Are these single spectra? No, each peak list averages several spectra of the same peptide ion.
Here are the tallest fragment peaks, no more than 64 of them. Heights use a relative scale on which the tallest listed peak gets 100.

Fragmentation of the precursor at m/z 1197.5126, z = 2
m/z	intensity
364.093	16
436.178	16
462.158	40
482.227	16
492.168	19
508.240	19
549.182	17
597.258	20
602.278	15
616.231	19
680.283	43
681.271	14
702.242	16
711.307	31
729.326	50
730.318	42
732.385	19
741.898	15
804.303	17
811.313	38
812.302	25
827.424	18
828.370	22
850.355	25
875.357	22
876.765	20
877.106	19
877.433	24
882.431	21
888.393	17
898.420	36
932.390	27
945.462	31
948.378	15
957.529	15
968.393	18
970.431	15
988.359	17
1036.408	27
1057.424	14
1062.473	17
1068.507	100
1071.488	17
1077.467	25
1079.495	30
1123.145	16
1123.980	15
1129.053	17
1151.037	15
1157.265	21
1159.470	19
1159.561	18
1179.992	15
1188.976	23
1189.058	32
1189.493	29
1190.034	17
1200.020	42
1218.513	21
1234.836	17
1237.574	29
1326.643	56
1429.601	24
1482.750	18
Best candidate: C(+57.02)SDVSSTIDASLTM(+15.99)VMGDDM(+15.99)VK (0.90)
Elemental formula: C94H160N24O40S4 | Theoretical neutral mass: 2393.0107 Da | Intensity explained: 21% | Bonds covered: 9 of 21
Fragment ions:
* 680.283 = y_6
* 462.158 = b_4
* 811.313 = y_7
* 1189.493 = parent-17^2+ 13C
* 1036.408 = b_10
* 850.355 = b_8
* 1429.601 = y_13
* 1188.976 = parent-17^2+
* 1218.513 = b_12-18
* 508.240 = y_4
* 549.182 = b_5
* 1057.424 = y_9

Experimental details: The biological source of the sample is Zea mays. The technique used to fragment the peptides was CID.